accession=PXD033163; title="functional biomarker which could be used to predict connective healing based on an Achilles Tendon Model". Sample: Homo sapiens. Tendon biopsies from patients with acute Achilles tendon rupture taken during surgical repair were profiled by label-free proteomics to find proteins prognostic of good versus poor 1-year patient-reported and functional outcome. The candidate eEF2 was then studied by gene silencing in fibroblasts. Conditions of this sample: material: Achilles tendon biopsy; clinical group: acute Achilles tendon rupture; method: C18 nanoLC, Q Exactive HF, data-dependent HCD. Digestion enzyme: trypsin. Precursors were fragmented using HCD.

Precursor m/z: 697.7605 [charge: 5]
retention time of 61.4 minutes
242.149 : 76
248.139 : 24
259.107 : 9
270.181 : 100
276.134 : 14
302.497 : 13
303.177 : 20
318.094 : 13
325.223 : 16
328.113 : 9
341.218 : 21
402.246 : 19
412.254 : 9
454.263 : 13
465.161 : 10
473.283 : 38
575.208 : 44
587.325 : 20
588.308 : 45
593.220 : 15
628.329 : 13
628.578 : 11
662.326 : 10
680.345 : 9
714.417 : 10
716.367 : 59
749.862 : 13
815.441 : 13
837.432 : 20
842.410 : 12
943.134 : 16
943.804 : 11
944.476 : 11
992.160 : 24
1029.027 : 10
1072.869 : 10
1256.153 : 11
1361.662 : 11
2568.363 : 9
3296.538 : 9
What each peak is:
y2 +QR	303.18
y3 +V	402.25
y4 +A	473.28
y5 +N[Deamidated]	588.31
y6 +Q	716.37
y7 +V	815.44
y8 +E	944.48
y12	1361.66
y13^2+ +H	749.86
y15^2+ +NA	842.41
y18^2+ +FLL	1029.03
y22^3+	837.43
y25^3+ +SDD	943.13
y26^3+ +F	992.16
b3 +VAV	270.18
int. IQ	242.15
int. QF-CO	248.14
int. QF	276.13
int. SDD	318.09
int. PKV	325.22
int. DDP	328.11
int. VIQ	341.22
int. AVIQ	412.25
int. PKVE	454.26
int. FSDD	465.16
int. PKVEFL	714.42
Call: VAVIQFSDDPKVEFLLNAHSSKDEVQN[Deamidated]AVQR [highly likely, 85%]; or VAVIQFSDDPKVEFLLNAHSSKDEVQ[Deamidated]NAVQR [less likely, 10%]
Error: +0.8 ppm
Matched intensity: 76%
Bonds covered: 15 of 30
Protein: Collagen alpha-3(VI) chain (COL6A3, P12111)
Location: 1271-1301
Measured neutral mass: 3483.766 Da
Order not fixed by the main ion series: V1-V3, I4-Q5, S7-D9, P10-E13, F14-L16, N17-A18, S20-D23, Q30-R31